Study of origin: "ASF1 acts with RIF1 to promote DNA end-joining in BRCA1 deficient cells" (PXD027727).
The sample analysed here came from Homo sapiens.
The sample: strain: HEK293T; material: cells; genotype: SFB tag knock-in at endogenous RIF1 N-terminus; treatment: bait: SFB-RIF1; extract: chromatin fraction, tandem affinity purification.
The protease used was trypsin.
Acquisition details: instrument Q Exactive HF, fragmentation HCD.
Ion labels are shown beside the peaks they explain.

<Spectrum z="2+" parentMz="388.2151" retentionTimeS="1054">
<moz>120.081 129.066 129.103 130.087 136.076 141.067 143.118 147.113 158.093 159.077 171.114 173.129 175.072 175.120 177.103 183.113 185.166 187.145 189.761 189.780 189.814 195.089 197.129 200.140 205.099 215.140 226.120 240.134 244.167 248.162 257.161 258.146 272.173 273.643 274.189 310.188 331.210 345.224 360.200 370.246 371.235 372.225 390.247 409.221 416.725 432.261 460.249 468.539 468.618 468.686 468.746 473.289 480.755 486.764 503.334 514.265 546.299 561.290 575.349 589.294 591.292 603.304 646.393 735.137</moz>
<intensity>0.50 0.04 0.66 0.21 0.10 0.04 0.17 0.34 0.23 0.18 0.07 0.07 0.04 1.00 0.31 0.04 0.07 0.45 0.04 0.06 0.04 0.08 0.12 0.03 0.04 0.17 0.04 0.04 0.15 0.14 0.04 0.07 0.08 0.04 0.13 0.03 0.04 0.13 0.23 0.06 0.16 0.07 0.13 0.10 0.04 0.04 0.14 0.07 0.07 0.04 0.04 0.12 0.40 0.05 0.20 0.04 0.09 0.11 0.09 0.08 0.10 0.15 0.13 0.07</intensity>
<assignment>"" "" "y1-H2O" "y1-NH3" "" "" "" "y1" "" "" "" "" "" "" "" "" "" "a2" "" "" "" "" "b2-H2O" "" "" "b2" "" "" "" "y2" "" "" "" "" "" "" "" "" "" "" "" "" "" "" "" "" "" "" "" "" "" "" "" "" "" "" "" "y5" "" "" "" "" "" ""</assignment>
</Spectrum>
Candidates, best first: {"TITPDTK": 0.90}
Modifications: none; Chemical formula: C33H58N8O13; Calculated mass: 774.4123 Da; Precursor error: +4.3 ppm; Intensity explained: 25%; Cleavages seen: 3 of 6; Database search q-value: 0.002; Species: Homo sapiens